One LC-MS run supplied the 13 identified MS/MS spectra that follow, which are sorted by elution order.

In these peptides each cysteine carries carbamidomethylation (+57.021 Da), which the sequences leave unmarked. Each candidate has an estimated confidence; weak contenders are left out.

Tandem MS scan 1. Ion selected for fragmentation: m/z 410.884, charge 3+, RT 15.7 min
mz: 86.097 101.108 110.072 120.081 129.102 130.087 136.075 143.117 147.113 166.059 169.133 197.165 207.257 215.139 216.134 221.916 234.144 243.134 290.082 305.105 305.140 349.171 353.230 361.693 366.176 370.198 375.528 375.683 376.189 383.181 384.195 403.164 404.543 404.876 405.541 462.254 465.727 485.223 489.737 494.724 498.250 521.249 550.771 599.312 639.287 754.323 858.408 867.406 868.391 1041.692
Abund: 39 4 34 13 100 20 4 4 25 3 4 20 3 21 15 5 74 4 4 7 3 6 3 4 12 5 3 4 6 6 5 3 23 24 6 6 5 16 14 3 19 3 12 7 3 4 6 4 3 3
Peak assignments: 147.113 [y1]; 234.144 [y2]; 349.171 [y3]; 462.254 [y4]; 599.312 [y5]; 858.408 [y7]; 550.771 [y9^2+]; 384.195 [b6^2+]; 498.250 [b8^2+]; 129.102 [y1-18]; 130.087 [y1-17]; 216.134 [y2-18]; 485.223 [y8-18^2+]; 375.683 [b6-17^2+]; 489.737 [b8-17^2+]; 101.108 [a1]; 404.543 [precursor-17^3+]; 215.139 [IE-28 internal]; 243.134 [IE internal]; 290.082 [EC internal]; 366.176 [HID internal]; 403.164 [IEC internal]; 86.097 [immonium L/I]; 110.072 [immonium H]; 404.876 [precursor-17^3+ isotope]
Assignment: KIECVHIDSK picked at isotope +2 - confident
Matched intensity: 79% | Bonds covered: 7 of 9 | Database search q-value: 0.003 | Source protein: Nidogen (PSYICH_LOCUS5710, A0A9P0GBN4) | Position in protein: 1219-1228 | Species: Psylliodes chrysocephalus

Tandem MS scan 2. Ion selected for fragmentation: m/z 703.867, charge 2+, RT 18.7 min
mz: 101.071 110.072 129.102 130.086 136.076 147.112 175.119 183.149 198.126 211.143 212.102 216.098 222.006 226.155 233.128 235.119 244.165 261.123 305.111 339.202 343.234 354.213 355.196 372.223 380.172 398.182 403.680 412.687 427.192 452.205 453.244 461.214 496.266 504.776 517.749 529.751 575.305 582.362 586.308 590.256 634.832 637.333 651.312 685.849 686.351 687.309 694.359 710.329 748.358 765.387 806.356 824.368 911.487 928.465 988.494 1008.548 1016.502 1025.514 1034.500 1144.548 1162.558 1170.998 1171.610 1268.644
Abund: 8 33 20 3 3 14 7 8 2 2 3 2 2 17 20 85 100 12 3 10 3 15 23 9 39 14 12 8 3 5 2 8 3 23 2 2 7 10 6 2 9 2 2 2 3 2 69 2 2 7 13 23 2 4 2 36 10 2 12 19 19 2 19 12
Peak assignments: 147.112 [y1]; 244.165 [y2]; 372.223 [y3]; 582.362 [y5]; 911.487 [y8]; 1008.548 [y9]; 504.776 [y9^2+]; 1171.610 [y10]; 586.308 [y10^2+]; 634.832 [y11^2+]; 235.119 [b2]; 398.182 [b3]; 710.329 [b6]; 824.368 [b7]; 412.687 [b7^2+]; 461.214 [b8^2+]; 1034.500 [b9]; 517.749 [b9^2+]; 1162.558 [b10]; 129.102 [y1-18]; 130.086 [y1-17]; 226.155 [y2-18]; 354.213 [y3-18]; 355.196 [y3-17]; 496.266 [y9-17^2+]; 380.172 [b3-18]; 806.356 [b7-18]; 403.680 [b7-18^2+]; 452.205 [b8-18^2+]; 1016.502 [b9-18]; 1144.548 [b10-18]; 694.359 [precursor-18^2+]; 183.149 [PI-28 internal]; 211.143 [PI internal]; 212.102 [PN internal]; 216.098 [NT internal]; 233.128 [PY-28 internal]; 261.123 [PY internal]; 339.202 [PIQ internal]; 427.192 [PNTN internal]; 453.244 [NPIQ internal]; 637.333 [PNTNPI internal]; 687.309 [PYPNTN internal]; 101.071 [immonium Q]; 110.072 [immonium H]; 136.076 [immonium Y]
Assignment: HPYPNTNPIQPK picked at isotope +1 - confident
Matched intensity: 92% | Bonds covered: 10 of 11 | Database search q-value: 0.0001 | Source protein: non-specific serine/threonine protein kinase (PSYICH_LOCUS4557, A0A9P0CR31) | Position in protein: 8520-8531 | Species: Psylliodes chrysocephalus

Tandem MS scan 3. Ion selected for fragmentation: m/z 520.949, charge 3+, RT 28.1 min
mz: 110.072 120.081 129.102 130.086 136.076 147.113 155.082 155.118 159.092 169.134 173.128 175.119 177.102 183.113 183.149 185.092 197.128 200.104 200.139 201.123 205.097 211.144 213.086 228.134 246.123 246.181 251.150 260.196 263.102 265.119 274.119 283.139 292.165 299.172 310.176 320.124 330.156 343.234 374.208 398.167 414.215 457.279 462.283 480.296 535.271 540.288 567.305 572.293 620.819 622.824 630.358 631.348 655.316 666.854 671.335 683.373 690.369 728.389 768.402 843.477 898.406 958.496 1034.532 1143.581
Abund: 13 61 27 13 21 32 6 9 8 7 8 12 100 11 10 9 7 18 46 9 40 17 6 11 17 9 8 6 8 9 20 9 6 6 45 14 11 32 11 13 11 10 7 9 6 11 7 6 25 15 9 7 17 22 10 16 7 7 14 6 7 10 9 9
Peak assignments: 147.113 [y1]; 246.181 [y2]; 690.369 [y6]; 1034.532 [y9]; 567.305 [y10^2+]; 666.854 [y12^2+]; 228.134 [b2]; 299.172 [b3]; 129.102 [y1-18]; 130.086 [y1-17]; 622.824 [y11-17^2+]; 200.139 [a2]
Assignment: NLAQVTDKDLDTVK picked at isotope +1 - confident
Matched intensity: 21% | Bonds covered: 7 of 13 | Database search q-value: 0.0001 | Source protein: PurE domain-containing protein (PSYICH_LOCUS7516, A0A9P0GA29) | Position in protein: 238-251 | Species: Psylliodes chrysocephalus

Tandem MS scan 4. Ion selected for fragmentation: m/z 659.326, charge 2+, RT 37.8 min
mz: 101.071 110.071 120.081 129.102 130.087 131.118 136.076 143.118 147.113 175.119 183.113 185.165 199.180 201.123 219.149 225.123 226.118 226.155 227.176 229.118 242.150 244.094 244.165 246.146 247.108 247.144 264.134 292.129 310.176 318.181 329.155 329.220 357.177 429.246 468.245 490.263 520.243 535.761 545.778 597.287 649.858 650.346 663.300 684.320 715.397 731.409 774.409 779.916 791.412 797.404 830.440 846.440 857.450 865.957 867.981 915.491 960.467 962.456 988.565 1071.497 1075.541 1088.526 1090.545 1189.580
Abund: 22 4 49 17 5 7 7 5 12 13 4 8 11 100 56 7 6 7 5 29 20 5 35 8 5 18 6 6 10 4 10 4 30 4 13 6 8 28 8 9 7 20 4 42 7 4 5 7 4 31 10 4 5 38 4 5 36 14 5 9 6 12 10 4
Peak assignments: 147.113 [y1]; 310.176 [y2]; 468.245 [y4]; 597.287 [y5]; 684.320 [y6]; 797.404 [y7]; 960.467 [y8]; 1088.526 [y9]; 229.118 [b2]; 357.177 [b3]; 520.243 [b4]; 129.102 [y1-18]; 130.087 [y1-17]; 1071.497 [y9-17]; 535.761 [y9-18^2+]; 201.123 [a2]; 242.150 [IQ internal]; 264.134 [QY-28 internal]; 292.129 [QY internal]; 101.071 [immonium Q]; 136.076 [immonium Y]
Assignment: DIQYLSEGTYK picked at isotope +1 - confident
Matched intensity: 50% | Bonds covered: 8 of 10 | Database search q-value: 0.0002 | Source protein: Uncharacterized protein (PSYICH_LOCUS12632, A0A9P0D0I9) | Position in protein: 210-220 | Species: Psylliodes chrysocephalus

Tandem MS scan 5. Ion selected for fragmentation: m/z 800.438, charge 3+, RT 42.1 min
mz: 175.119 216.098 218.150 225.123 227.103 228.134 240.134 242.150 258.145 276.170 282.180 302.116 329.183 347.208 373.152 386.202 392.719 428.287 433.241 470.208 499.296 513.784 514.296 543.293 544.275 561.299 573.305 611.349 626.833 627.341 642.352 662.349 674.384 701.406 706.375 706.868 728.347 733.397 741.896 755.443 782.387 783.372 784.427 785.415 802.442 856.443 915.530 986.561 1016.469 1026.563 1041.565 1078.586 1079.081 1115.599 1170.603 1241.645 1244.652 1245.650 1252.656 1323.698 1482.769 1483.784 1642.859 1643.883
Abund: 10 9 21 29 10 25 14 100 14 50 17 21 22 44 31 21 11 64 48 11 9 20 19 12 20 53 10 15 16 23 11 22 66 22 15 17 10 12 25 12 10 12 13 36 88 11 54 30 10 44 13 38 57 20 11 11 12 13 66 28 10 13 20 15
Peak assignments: 218.150 [y2]; 433.241 [y4]; 561.299 [y5]; 674.384 [y6]; 802.442 [y7]; 915.530 [y8]; 986.561 [y9]; 1115.599 [y10]; 1244.652 [y11]; 1642.859 [y15]; 1078.586 [y20^2+]; 242.150 [b2]; 329.183 [b3]; 386.202 [b4]; 499.296 [b5]; 627.341 [b6]; 755.443 [b7]; 706.375 [b13^2+]; 1482.769 [b14]; 741.896 [b14^2+]; 1026.563 [b19^2+]; 543.293 [y5-18]; 544.275 [y5-17]; 784.427 [y7-18]; 785.415 [y7-17]; 392.719 [y7-18^2+]; 225.123 [b2-17]; 216.098 [QS internal]; 240.134 [SGL-18 internal]; 258.145 [SGL internal]; 1079.081 [y20^2+ isotope]; 1245.650 [y11 isotope]; 1483.784 [b14 isotope]
Assignment: LQSGLQKPSTLEEAIQIQSQAK picked at isotope +2 - confident
Matched intensity: 60% | Bonds covered: 16 of 21 | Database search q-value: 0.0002 | Source protein: KASH domain-containing protein (PSYICH_LOCUS12718, A0A9P0D983) | Position in protein: 416-437 | Species: Psylliodes chrysocephalus

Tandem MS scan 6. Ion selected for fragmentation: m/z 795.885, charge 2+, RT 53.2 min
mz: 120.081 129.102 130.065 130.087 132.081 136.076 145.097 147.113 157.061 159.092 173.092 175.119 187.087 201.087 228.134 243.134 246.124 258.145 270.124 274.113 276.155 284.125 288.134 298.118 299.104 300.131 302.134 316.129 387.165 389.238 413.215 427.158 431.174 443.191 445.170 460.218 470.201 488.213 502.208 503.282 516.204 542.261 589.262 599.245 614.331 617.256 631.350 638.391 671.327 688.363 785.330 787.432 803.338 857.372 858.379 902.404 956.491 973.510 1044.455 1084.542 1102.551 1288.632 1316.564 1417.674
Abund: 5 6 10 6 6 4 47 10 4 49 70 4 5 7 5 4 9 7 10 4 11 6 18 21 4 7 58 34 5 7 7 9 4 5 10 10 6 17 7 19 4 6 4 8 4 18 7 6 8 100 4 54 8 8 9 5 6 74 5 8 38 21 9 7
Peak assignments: 147.113 [y1]; 276.155 [y2]; 389.238 [y3]; 503.282 [y4]; 688.363 [y6]; 787.432 [y7]; 973.510 [y8]; 1102.551 [y9]; 1288.632 [y10]; 1417.674 [y11]; 173.092 [b2]; 302.134 [b3]; 488.213 [b4]; 617.256 [b5]; 803.338 [b6]; 902.404 [b7]; 129.102 [y1-18]; 130.087 [y1-17]; 258.145 [y2-18]; 956.491 [y8-17]; 1084.542 [y9-18]; 284.125 [b3-18]; 470.201 [b4-18]; 599.245 [b5-18]; 785.330 [b6-18]; 145.097 [a2]; 460.218 [a4]; 589.262 [a5]; 201.087 [AE internal]; 228.134 [NL internal]; 243.134 [LE internal]; 288.134 [EW-28 internal]; 298.118 [EW-18 internal]; 300.131 [GQN internal]; 316.129 [EW internal]; 387.165 [AEW internal]; 413.215 [GQNL internal]; 427.158 [EWE-18 internal]; 445.170 [EWE internal]; 502.208 [WEW internal]; 159.092 [immonium W]
Assignment: TAEWEWVGQNLEK picked at isotope +1 - confident
Matched intensity: 86% | Bonds covered: 10 of 12 | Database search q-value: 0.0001 | Source protein: SCP domain-containing protein (PSYICH_LOCUS13419, A0A9P0D3R2) | Position in protein: 129-141 | Species: Psylliodes chrysocephalus

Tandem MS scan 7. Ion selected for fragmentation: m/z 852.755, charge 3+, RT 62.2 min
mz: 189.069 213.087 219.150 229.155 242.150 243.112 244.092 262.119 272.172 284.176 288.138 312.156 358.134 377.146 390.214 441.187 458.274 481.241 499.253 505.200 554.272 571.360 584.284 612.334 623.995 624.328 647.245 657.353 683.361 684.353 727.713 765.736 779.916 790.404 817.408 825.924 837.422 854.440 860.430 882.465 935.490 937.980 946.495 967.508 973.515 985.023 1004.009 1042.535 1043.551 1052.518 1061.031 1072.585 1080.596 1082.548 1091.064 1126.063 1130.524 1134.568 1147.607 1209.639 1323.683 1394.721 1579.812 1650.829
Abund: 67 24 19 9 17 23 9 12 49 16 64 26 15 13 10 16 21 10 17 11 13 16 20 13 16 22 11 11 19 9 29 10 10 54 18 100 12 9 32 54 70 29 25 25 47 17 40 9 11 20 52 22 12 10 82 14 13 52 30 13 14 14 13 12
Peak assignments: 272.172 [y2]; 458.274 [y4]; 571.360 [y5]; 860.430 [y7]; 973.515 [y8]; 1072.585 [y9]; 1209.639 [y10]; 1323.683 [y11]; 1394.721 [y12]; 1579.812 [y14]; 790.404 [y14^2+]; 1650.829 [y15]; 825.924 [y15^2+]; 882.465 [y16^2+]; 946.495 [y17^2+]; 1004.009 [y18^2+]; 1061.031 [y19^2+]; 1134.568 [y20^2+]; 189.069 [b2]; 288.138 [b3]; 817.408 [y15-17^2+]; 937.980 [y17-17^2+]; 1052.518 [y19-17^2+]; 647.245 [b6-17]; 242.150 [QI internal]; 244.092 [DQ internal]; 262.119 [FN internal]; 358.134 [NDQ internal]; 377.146 [FND internal]
Assignment: GMVFNDQIAGQANHVICEISVPR picked at isotope +1 - confident
Matched intensity: 58% | Bonds covered: 17 of 22 | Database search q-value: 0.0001 | Source protein: C-type lectin domain-containing protein (PSYICH_LOCUS4337, A0A9P0CH34) | Position in protein: 157-179 | Species: Psylliodes chrysocephalus

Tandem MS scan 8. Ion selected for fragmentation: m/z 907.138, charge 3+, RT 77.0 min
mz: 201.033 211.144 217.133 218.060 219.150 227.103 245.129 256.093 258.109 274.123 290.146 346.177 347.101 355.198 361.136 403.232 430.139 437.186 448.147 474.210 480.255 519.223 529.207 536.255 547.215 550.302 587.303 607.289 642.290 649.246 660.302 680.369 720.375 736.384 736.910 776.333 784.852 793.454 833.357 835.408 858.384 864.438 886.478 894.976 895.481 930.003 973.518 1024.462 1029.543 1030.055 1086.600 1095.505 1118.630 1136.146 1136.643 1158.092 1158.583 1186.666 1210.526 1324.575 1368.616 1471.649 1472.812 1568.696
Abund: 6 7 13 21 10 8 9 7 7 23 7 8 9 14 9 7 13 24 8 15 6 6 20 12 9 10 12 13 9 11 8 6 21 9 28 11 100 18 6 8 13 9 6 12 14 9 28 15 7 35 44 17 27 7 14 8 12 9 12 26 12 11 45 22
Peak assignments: 480.255 [y4]; 680.369 [y6]; 793.454 [y7]; 1118.630 [y10]; 1472.812 [y13]; 736.910 [y13^2+]; 886.478 [y16^2+]; 930.003 [y17^2+]; 973.518 [y18^2+]; 1030.055 [y19^2+]; 1086.600 [y20^2+]; 1136.146 [y21^2+]; 1186.666 [y22^2+]; 218.060 [b2]; 347.101 [b3]; 448.147 [b4]; 547.215 [b5]; 660.302 [b6]; 245.129 [y2-17]; 430.139 [b4-18]; 529.207 [b5-18]; 642.290 [b6-18]; 519.223 [a5]; 355.198 [PEK internal]; 361.136 [SSAD internal]; 1136.643 [y21^2+ isotope]
Assignment: GCETVIISSADIPEKPDLLSIFASR picked at isotope +1 - confident
Matched intensity: 43% | Bonds covered: 13 of 24 | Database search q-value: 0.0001 | Source protein: Pyridoxal kinase (PSYICH_LOCUS14788, A0A9P0GHY6) | Position in protein: 60-84 | Species: Psylliodes chrysocephalus

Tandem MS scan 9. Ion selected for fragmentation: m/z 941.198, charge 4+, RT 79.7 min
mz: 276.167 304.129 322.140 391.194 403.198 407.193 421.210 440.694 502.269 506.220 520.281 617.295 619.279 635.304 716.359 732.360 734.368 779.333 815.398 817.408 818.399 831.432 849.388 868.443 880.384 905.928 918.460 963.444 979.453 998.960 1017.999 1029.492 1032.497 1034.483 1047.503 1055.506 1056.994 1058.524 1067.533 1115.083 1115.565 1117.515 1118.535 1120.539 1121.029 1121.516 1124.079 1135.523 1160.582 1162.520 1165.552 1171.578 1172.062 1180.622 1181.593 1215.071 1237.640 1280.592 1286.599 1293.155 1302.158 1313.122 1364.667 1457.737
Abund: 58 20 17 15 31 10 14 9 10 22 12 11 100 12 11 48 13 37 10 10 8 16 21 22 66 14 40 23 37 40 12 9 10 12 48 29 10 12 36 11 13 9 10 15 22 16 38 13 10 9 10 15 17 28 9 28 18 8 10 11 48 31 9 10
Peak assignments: 276.167 [y2]; 391.194 [y3]; 506.220 [y4]; 779.333 [y6]; 880.384 [y7]; 440.694 [y7^2+]; 979.453 [y8]; 1165.552 [y10]; 1280.592 [y11]; 849.388 [y15^2+]; 905.928 [y16^2+]; 963.444 [y17^2+]; 998.960 [y18^2+]; 1055.506 [y19^2+]; 1121.029 [y20^2+]; 1215.071 [y22^2+]; 1313.122 [y24^2+]; 322.140 [b3]; 421.210 [b4]; 520.281 [b5]; 635.304 [b6]; 734.368 [b7]; 1034.483 [b10]; 1135.523 [b11]; 304.129 [b3-18]; 403.198 [b4-18]; 502.269 [b5-18]; 617.295 [b6-18]; 716.359 [b7-18]; 1117.515 [b11-18]
Assignment: SFSVVDVNGETPVSTMIADISSDKDSVVTCIDDTR picked at isotope +2 - confident
Matched intensity: 49% | Bonds covered: 22 of 34 | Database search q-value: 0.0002 | Source protein: E1 ubiquitin-activating enzyme (PSYICH_LOCUS677, A0A9P0CED6) | Position in protein: 198-232 | Species: Psylliodes chrysocephalus

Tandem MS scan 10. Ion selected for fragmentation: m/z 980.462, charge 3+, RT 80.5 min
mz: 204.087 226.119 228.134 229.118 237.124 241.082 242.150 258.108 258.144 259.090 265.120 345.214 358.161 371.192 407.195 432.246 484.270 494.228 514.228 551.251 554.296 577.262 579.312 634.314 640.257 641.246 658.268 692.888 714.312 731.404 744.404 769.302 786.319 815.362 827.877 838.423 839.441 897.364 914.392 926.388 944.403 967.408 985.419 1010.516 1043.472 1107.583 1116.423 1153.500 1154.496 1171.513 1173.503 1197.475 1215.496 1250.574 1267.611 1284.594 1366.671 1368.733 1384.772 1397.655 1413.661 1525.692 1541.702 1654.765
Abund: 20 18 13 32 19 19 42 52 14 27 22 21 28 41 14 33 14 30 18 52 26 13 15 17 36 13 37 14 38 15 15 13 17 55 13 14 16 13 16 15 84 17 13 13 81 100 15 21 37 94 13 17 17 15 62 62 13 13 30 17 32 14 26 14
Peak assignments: 407.195 [y3]; 494.228 [y4]; 551.251 [y5]; 714.312 [y6]; 815.362 [y7]; 944.403 [y8]; 1043.472 [y9]; 1171.513 [y10]; 1413.661 [y12]; 1541.702 [y13]; 259.090 [b2]; 658.268 [b6]; 786.319 [b7]; 914.392 [b8]; 985.419 [b9]; 1284.594 [b12]; 1397.655 [b13]; 1525.692 [b14]; 1654.765 [b15]; 258.144 [y2-18]; 926.388 [y8-18]; 1153.500 [y10-18]; 1154.496 [y10-17]; 577.262 [y10-18^2+]; 1267.611 [y11-17]; 241.082 [b2-18]; 640.257 [b6-18]; 641.246 [b6-17]; 769.302 [b7-17]; 897.364 [b8-17]; 967.408 [b9-18]; 228.134 [VQ internal]; 229.118 [DI internal]; 237.124 [TY-28 internal]; 242.150 [IQ internal]; 258.108 [QE internal]; 265.120 [TY internal]; 371.192 [IQE internal]
Assignment: EEEGNVQQAADIIQELQVETYGSMEK picked at isotope +1 - confident
Matched intensity: 69% | Bonds covered: 17 of 25 | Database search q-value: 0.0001 | Source protein: PCI domain-containing protein (PSYICH_LOCUS10605, A0A9P0GHI3) | Position in protein: 152-177 | Species: Psylliodes chrysocephalus

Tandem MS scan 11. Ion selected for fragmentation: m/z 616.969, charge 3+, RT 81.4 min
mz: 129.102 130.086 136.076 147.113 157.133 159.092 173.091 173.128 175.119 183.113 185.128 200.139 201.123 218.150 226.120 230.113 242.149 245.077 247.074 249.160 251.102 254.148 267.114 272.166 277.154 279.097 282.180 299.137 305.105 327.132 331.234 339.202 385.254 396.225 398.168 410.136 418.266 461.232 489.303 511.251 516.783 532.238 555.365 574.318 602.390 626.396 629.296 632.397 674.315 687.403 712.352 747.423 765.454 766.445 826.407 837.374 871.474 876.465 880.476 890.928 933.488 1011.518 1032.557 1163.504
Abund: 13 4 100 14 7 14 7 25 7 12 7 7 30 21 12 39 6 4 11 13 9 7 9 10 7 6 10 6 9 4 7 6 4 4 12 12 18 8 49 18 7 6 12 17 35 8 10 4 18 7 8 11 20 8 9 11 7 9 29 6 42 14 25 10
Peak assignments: 147.113 [y1]; 218.150 [y2]; 331.234 [y3]; 418.266 [y4]; 489.303 [y5]; 602.390 [y6]; 765.454 [y7]; 880.476 [y8]; 1011.518 [y9]; 398.168 [b4]; 511.251 [b5]; 674.315 [b6]; 837.374 [b7]; 129.102 [y1-18]; 130.086 [y1-17]; 200.139 [y2-18]; 201.123 [y2-17]; 157.133 [LA-28 internal]; 185.128 [LA internal]; 226.120 [PQ internal]; 242.149 [QL internal]; 247.074 [MD internal]; 249.160 [LY-28 internal]; 251.102 [DY-28 internal]; 277.154 [LY internal]; 279.097 [DY internal]; 299.137 [YY-28 internal]; 327.132 [YY internal]; 339.202 [PQL internal]; 396.225 [GPQL internal]; 410.136 [YMD internal]; 136.076 [immonium Y]
Assignment: DGPQLYYMDYLASIAK picked at isotope +1 - confident
Matched intensity: 59% | Bonds covered: 12 of 15 | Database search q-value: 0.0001 | Source protein: Proteasome subunit beta (PSYICH_LOCUS4045, A0A9P0CL60) | Position in protein: 111-126 | Species: Psylliodes chrysocephalus

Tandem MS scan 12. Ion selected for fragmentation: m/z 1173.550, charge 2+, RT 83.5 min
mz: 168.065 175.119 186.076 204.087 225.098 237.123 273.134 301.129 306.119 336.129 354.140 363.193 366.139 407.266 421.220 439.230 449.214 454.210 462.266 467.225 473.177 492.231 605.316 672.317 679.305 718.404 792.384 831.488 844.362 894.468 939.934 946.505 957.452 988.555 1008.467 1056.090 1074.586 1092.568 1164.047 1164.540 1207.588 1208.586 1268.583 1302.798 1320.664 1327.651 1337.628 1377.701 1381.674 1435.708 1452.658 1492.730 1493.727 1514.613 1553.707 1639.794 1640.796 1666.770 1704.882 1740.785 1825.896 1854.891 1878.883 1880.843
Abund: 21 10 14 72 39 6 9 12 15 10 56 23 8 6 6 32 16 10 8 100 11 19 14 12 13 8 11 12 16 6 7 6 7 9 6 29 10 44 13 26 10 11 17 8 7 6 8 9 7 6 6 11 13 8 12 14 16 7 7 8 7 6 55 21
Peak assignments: 363.193 [y3]; 492.231 [y4]; 605.316 [y5]; 718.404 [y6]; 831.488 [y7]; 946.505 [y8]; 1208.586 [y10]; 1337.628 [y11]; 1452.658 [y12]; 1553.707 [y13]; 1666.770 [y14]; 1878.883 [y16]; 939.934 [y16^2+]; 225.098 [b2]; 354.140 [b3]; 467.225 [b4]; 679.305 [b6]; 792.384 [b7]; 1008.467 [b9]; 1514.613 [b13]; 1740.785 [b15]; 336.129 [b3-18]; 449.214 [b4-18]; 439.230 [a4]; 1164.047 [precursor-18^2+]; 1164.540 [precursor-17^2+]
Assignment: HSEIPDITDEMMDLLIESEK picked at isotope +1 - confident
Matched intensity: 51% | Bonds covered: 14 of 19 | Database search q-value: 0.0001 | Source protein: Thioredoxin domain-containing protein (PSYICH_LOCUS13822, A0A9P0DBS1) | Position in protein: 568-587 | Species: Psylliodes chrysocephalus

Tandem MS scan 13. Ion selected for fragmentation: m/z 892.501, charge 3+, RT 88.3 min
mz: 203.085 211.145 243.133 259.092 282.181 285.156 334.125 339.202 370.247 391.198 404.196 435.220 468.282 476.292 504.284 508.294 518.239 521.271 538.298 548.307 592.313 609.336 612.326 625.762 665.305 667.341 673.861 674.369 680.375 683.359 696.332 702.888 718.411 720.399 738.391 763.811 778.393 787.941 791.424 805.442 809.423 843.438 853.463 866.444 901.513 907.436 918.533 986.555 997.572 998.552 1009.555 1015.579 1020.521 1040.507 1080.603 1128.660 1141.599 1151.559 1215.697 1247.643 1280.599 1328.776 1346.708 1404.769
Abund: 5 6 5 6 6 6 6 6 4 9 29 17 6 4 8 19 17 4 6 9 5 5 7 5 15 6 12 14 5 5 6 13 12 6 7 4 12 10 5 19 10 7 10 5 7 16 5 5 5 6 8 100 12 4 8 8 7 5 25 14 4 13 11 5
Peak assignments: 435.220 [y4]; 548.307 [y5]; 718.411 [y7]; 805.442 [y8]; 918.533 [y9]; 1015.579 [y10]; 508.294 [y10^2+]; 1128.660 [y11]; 1215.697 [y12]; 1328.776 [y13]; 504.284 [b5]; 667.341 [b6]; 738.391 [b7]; 809.423 [b8]; 866.444 [b9]; 1247.643 [b13]; 1346.708 [b14]; 901.513 [y9-17]; 997.572 [y10-18]; 998.552 [y10-17]; 211.145 [PL internal]; 285.156 [LGN internal]; 339.202 [AGPL internal]; 391.198 [GSFV internal]; 468.282 [PLSGL internal]
Assignment: IGSFVYAAGPLGNVISLPLSGLISNSK picked at isotope +1 - confident
Matched intensity: 52% | Bonds covered: 15 of 26 | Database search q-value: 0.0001 | Source protein: Putative inorganic phosphate cotransporter (PSYICH_LOCUS8770, A0A9P0D106) | Position in protein: 164-190 | Species: Psylliodes chrysocephalus

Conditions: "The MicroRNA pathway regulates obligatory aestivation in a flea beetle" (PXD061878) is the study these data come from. Sample organism: Psylliodes chrysocephalus. Sample conditions: material: whole body, adult females (pool of 4). The proteins were cleaved with trypsin. Note that the data were acquired on Q Exactive with HCD fragmentation.